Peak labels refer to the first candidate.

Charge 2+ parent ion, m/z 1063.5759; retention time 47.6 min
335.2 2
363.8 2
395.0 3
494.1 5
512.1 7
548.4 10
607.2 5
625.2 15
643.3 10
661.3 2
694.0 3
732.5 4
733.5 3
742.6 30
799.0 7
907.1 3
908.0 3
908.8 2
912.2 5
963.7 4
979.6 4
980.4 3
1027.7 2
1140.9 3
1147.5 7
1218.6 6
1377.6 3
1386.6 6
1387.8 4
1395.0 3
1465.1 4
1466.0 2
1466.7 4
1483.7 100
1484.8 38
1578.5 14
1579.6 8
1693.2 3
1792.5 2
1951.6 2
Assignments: 335.2 -> y2 | 548.4 -> y4 | 661.3 -> y5 | 732.5 -> y6 | 1147.5 -> y11 | 1218.6 -> y12 | 1386.6 -> y14 | 694.0 -> y14++ | 1483.7 -> y15 | 742.6 -> y15++ | 799.0 -> y16++ | 907.1 -> y18++ | 963.7 -> y19++ | 643.3 -> b6 | 979.6 -> b10 | 1466.7 -> y15-NH3 | 512.1 -> b5-H2O | 625.2 -> b6-H2O | 1578.5 -> b17 or y16-H2O | 980.4 -> b10 M+1 | 1484.8 -> y15 M+1
Peptide call: TVLSELPPAATGSGLAINVC[Carbamidomethyl]R
Match probability: 0.99
Alternatives: none
Modified residues: carbamidomethylation on C20 | Theoretical neutral mass: 2125.1201 Da | Precursor mass error: +8.0 ppm | Share of listed intensity explained: 82% | Taxon: Mus musculus

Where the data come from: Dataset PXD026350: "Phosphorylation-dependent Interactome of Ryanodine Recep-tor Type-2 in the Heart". organism=Mus musculus. The study maps proteins that bind the cardiac ryanodine receptor RyR2 in mouse ventricles and asks how phosphorylation at serine 2814 changes these interactions. Wild-type ventricular lysates were pulled down with anti-RyR2 antibody, IgG isotype control or beads only. Parallel anti-RyR2 pull-downs were done from wild-type, S2814A (non-phosphorylatable) and S2814D (phosphomimetic) knock-in mice. The sample: material: heart ventricle lysate. The protease here was trypsin. Spectra from LTQ Orbitrap Discovery, fragmentation method CID. Fragment m/z values are accurate only to about 0.5.